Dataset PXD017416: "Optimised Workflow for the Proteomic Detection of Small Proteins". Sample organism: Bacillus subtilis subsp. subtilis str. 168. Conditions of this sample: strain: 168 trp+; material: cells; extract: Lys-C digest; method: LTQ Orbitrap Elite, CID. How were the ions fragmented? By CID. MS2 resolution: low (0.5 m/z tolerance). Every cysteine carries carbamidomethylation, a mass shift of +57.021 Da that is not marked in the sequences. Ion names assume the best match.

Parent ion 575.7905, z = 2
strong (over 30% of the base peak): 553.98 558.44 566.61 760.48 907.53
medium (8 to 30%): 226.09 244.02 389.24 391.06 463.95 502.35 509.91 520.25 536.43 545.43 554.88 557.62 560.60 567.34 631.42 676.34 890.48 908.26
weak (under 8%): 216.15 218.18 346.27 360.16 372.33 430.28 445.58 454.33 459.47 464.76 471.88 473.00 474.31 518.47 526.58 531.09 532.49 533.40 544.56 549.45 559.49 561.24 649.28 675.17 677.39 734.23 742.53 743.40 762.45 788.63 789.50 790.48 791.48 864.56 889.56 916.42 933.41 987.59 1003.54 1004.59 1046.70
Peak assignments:
| m/z | ion |
|---|---|
| 218.18 | y2 +AK |
| 389.24 | y3 +K(carb) |
| 502.35 | y4 +I |
| 631.42 | y5 +E |
| 760.48 | y6 +E |
| 907.53 | y7 +F |
| 454.33 | y7^2 |
| 244.02 | b2 +NE |
| 391.06 | b3 +F |
| 520.25 | b4 +E |
| 649.28 | b5 +E |
| 762.45 | b6 +I |
| 933.41 | b7 +K(carb) |
| 1004.59 | b8 +A |
| 742.53 | y6-H2O |
| 889.56 | y7-H2O |
| 890.48 | y7-NH3 |
| 509.91 | y8-H2O^2 |
| 226.09 | b2-H2O |
| 916.42 | b7-NH3 |
| 216.15 | a2 |
| 566.61 | precursor-H2O^2 |
Leading candidate: NEFEEIK(carb)AK
Assignment confidence: high, 90%
Next best: none close
PTMs: carbamylation on K7; Formula: C50H79N13O18; Monoisotopic mass: 1149.5666 Da; Precursor mass error: -0.1 ppm; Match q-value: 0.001; Protein: Chaperone protein DnaK (dnaK, P17820); Protein positions: 549-557; Order not shown by the fragments: N1-E2